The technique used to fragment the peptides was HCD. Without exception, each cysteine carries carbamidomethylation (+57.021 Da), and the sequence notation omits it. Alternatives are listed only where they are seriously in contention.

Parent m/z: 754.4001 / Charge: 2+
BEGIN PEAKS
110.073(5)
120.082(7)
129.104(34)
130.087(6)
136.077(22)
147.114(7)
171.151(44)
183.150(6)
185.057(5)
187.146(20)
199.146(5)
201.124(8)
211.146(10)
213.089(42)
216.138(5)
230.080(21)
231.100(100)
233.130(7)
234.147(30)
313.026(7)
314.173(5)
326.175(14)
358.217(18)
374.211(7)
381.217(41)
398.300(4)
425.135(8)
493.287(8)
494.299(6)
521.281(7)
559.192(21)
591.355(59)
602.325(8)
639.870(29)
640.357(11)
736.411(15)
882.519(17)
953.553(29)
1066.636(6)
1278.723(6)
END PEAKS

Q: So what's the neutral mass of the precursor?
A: First m/z − 1.00728, then × 2: 1506.786 Da.

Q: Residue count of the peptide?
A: Peptide length = 13 residues.

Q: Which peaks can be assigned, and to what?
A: 120.082 -> Imm-F | 129.104 -> y1-H2O | 130.087 -> y1-NH3 | 136.077 -> Imm-Y | 147.114 -> y1 | 183.150 -> internal PL-CO | 211.146 -> internal PL | 213.089 -> internal PD | 216.138 -> y2-H2O | 230.080 -> b2 | 234.147 -> y2 | 326.175 -> internal PDL | 358.217 -> internal PLF | 374.211 -> internal YPL | 381.217 -> y3 | 425.135 -> b4-NH3 | 494.299 -> y4 | 521.281 -> internal YPLF | 591.355 -> y5 | 639.870 -> y11++ | 736.411 -> y6-H2O | 882.519 -> y7 | 953.553 -> y8 | 1066.636 -> y9 | 1278.723 -> y11

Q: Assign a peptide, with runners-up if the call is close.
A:
- DNPDLAKYPLFSK: 0.99

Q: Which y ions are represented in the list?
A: y1, y2, y3, y4, y5, y7, y8, y9 and y11.